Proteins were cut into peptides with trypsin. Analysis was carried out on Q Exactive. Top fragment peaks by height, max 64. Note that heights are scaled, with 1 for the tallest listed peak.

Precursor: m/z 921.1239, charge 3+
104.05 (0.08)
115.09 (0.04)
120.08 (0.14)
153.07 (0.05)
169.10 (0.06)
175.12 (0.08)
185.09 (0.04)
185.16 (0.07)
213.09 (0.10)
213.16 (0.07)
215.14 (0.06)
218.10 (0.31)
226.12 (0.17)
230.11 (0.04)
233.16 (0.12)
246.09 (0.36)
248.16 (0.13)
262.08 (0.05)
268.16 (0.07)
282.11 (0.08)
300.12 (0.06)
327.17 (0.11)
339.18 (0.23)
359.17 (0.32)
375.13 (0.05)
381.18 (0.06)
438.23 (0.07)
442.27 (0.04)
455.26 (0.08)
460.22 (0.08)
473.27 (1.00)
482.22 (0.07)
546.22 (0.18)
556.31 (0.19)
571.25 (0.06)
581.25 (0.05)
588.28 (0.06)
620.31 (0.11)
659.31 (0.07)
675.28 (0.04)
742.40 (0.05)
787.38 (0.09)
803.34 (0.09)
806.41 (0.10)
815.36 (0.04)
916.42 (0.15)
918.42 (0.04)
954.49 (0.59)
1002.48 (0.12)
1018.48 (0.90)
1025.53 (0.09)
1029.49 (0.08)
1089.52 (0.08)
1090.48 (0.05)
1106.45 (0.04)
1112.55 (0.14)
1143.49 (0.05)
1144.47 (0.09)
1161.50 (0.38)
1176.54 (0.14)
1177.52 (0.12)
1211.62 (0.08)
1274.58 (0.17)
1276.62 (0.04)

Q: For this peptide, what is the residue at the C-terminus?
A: Lysine, K.

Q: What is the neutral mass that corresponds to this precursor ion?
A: The expression (m/z − 1.00728) × 3 evaluates to 2760.350 Da.

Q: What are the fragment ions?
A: 473.27 -> y4 | 1018.48 -> y9 | 954.49 -> y9-CH4SO | 1161.50 -> b12 | 246.09 -> b2 | 359.17 -> b3 | 218.10 -> a2 | 556.31 -> y5-CH4SO | 546.22 -> int PDSVM(+15.99) | 1274.58 -> b13 | 226.12 -> int PQ | 1176.54 -> y11 | 1112.55 -> y11-CH4SO | 248.16 -> y2 | 327.17 -> int PQT | 620.31 -> y5 | 806.41 -> y7 | 213.09 -> int PD | 1025.53 -> y10-CH4SO | 787.38 -> b8 | 1144.47 -> b12-NH3 | 104.05 -> imm. M | 282.11 -> int PDS-H2O | 1211.62 -> y12-CH4SO | 1089.52 -> y10 | 455.26 -> y4-H2O | 460.22 -> b4 | 213.16 -> int LV | 185.16 -> int LV-CO | 659.31 -> b7 | 169.10 -> int AP | 571.25 -> b6-NH3 | 215.14 -> int IT | 588.28 -> b6 | 300.12 -> int PDS | 742.40 -> y7-CH4SO | 375.13 -> int QMD | 1143.49 -> b12-H2O | 918.42 -> b9 | 230.11 -> int QT | 185.09 -> int PD-CO

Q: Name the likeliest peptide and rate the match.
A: {"NMITGAAQMDGAILVVSAPDSVM(+15.99)PQTK": "99%"}

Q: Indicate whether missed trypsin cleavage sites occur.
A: Missed sites: 0.

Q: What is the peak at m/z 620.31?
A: mz=620.31; ion=y5; description=the last 5 residues (MPQTK), charge 1+

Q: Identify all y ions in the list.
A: y2, y4, y5, y7, y9, y10 and y11.